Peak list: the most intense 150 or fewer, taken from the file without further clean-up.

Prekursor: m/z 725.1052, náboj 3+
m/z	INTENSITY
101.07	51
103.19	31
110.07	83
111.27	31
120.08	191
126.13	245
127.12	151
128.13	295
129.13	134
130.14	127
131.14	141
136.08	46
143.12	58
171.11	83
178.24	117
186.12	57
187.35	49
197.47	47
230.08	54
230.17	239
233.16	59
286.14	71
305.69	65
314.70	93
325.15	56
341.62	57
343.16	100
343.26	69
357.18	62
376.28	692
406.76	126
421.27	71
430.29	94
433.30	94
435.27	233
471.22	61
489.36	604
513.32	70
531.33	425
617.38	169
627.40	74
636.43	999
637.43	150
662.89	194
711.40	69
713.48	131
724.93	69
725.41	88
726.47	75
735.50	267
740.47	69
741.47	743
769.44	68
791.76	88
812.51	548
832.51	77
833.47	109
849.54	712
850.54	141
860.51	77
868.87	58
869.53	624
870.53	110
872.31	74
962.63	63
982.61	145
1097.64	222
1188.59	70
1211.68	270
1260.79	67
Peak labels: 376.28 is y1, 489.36 is y2, 636.43 is y3, 735.50 is y4, 849.54 is y5, 962.63 is y6, 343.26 is b1, 430.29 is b2, 531.33 is b3, 741.47 is b5, 812.51 is b6, 869.53 is b7, 982.61 is b8, 1097.64 is b9, 1211.68 is b10, 832.51 is y5-NH3, 513.32 is b3-H2O, 713.48 is a5, 143.12 is int. GL-CO, 171.11 is int. GL, 230.08 is int. DN, 286.14 is int. STP, 343.16 is int. LDN, 357.18 is int. AGLD, 120.08 is immonium F, 230.17 is intact tag, 126.13 is tag reporter, 127.12 is tag reporter, 128.13 is tag reporter, 129.13 is tag reporter, 130.14 is tag reporter, 131.14 is tag reporter, 637.43 is y3 iso1, 850.54 is y5 iso1, 870.53 is b7 iso1
Possible identities:
1. [TMT6plex]-LSTPIAGLDNINVFLK[TMT6plex] | 0.99
Modifications: a TMT 6/10/11-plex tag on the N-terminus and a TMT 6/10/11-plex tag on K16 | Molecular formula: C95[13C]8H171N21[15N]2O27 | Error: +0.6 ppm | Intensity explained: 76% | Backbone bonds with an ion: 14 of 15 | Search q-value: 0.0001 | Protein's organism: Felis catus | Precursor neutral mass: 2172.294 Da | Stretches of unproven order: P4-I5

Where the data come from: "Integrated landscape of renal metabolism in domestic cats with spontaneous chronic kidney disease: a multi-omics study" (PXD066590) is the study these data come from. The sample analysed here came from Felis catus. Sample details: material: kidney medulla. The proteins were cleaved with trypsin. The mass spectrometer used for acquisition was Orbitrap Fusion Lumos.